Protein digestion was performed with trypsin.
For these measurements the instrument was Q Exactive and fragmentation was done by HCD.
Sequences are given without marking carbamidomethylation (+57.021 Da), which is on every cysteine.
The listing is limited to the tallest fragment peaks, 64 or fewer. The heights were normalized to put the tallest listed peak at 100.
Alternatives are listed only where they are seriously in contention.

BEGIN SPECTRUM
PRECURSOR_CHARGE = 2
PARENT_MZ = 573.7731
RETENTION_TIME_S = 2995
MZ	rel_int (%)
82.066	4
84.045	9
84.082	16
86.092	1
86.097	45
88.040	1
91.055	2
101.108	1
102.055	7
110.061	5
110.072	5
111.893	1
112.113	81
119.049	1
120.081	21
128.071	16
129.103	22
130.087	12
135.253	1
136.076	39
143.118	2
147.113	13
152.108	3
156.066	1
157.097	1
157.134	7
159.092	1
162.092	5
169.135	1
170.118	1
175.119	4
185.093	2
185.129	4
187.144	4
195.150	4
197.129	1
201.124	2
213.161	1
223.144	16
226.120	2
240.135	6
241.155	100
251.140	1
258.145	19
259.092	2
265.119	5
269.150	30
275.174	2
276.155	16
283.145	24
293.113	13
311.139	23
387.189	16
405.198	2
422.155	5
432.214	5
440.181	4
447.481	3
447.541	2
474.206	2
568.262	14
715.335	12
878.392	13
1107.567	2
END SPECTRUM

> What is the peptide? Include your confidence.
[Delta:H(2)C(2)]-ELYFYEEK [good]

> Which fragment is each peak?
[(241.155, "a2"), (86.097, "immonium L/I"), (136.076, "immonium Y"), (269.150, "b2"), (283.145, "int. YF-CO"), (311.139, "int. YF"), (129.103, "y1-H2O"), (120.081, "immonium F"), (258.145, "y2-H2O"), (84.082, "immonium K-NH3"), (128.071, "a1"), (387.189, "y3-H2O"), (276.155, "y2"), (568.262, "y4"), (293.113, "int. YE"), (147.113, "y1"), (878.392, "y6"), (715.335, "y5"), (130.087, "y1-NH3"), (84.045, "immonium E-H2O"), (102.055, "immonium E"), (265.119, "int. YE-CO"), (422.155, "int. YEE"), (432.214, "b3"), (440.181, "int. FYE"), (259.092, "int. EE"), (405.198, "y3"), (474.206, "int. YFY"), (251.140, "b2-H2O"), (101.108, "immonium K"), (156.066, "b1")]